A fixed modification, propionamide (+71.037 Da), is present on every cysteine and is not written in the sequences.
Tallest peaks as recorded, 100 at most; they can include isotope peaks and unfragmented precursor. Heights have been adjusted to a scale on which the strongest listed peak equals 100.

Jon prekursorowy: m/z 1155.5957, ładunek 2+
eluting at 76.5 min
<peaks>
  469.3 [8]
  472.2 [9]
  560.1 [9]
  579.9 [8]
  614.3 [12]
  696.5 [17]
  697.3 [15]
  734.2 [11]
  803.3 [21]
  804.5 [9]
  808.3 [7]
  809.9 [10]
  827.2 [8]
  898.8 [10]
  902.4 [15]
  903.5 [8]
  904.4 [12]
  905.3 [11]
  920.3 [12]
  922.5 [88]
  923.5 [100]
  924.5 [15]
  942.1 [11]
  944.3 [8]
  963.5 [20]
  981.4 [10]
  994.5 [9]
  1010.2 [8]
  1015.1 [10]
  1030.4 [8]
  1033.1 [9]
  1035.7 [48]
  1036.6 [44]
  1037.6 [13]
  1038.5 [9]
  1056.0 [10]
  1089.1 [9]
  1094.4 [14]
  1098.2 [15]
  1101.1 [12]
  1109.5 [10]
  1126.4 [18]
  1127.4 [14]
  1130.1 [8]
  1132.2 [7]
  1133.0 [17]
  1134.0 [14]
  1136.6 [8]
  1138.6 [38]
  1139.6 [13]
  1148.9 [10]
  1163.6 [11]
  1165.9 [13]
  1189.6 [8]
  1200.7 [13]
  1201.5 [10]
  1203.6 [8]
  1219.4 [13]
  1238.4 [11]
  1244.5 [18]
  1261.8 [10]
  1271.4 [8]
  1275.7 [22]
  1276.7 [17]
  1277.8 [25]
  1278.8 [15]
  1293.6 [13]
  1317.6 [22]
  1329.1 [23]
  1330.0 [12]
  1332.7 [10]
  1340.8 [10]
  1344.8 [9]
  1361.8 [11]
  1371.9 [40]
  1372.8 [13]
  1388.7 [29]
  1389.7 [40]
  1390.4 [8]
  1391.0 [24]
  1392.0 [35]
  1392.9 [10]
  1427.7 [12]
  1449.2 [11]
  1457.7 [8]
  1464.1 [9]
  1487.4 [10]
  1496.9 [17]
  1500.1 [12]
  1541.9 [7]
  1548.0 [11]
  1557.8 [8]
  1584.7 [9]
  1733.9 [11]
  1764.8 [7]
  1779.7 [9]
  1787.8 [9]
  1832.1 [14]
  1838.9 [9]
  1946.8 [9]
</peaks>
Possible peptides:
#1 EGLMFGEGVLEILPEGFGFLR | 90%
Modifications: none
Chemical formula: C108H164N24O30S
Monoisotopic mass: 2309.1766 Da
Precursor mass error: +0.1 ppm
Matched intensity: 21%
Bonds covered: 5 of 20
Observed mass: 2309.177 Da
Order not shown by the fragments: E1-L10, P14-E15, G16-R21
Fragment ions: 696.5 y6 | 803.3 b8-18 | 804.5 b8-18+i | 808.3 y7-17 | 902.4 b9-18 | 922.5 y8 | 1035.7 y9 | 1148.9 y10 | 1275.7 b12 | 1276.7 b12+i | 1277.8 y11 | 1278.8 y11+i | 1388.7 b13

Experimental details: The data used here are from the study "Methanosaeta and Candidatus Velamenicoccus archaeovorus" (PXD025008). The digest was prepared with trypsin. Recorded with CID fragmentation (instrument: LTQ Orbitrap Velos). Fragment m/z values are accurate only to about 0.5.